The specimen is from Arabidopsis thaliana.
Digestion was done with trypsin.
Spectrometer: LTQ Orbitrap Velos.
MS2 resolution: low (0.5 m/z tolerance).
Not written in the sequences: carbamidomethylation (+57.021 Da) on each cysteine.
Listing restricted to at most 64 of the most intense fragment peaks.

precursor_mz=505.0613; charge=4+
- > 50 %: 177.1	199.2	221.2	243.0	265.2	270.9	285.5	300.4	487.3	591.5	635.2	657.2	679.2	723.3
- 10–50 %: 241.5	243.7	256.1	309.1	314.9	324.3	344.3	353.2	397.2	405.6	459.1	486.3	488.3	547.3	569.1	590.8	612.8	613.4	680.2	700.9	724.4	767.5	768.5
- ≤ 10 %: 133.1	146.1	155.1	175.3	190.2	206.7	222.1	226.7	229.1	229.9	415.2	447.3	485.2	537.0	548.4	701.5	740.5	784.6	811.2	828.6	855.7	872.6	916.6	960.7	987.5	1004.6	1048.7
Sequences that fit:
* LCNVILPNPKVISLPLVK 85%
Modified residues: only the fixed ones; Molecular formula: C94H165N23O23S; Theoretical neutral mass: 2016.2169 Da; Error: -0.4 ppm; Backbone bonds with an ion: 3 of 17; Neutral mass: 2016.216 Da; Order taken from the database: L1-C2, N3-V4, I5-N8, P9-K18
Fragment ions: 547.3: y10++ | 872.6: y16++ | 487.3: b4+ | 256.1: b2-H2O+ | 1004.6: b9-NH3+ | 488.3: b4+ 13C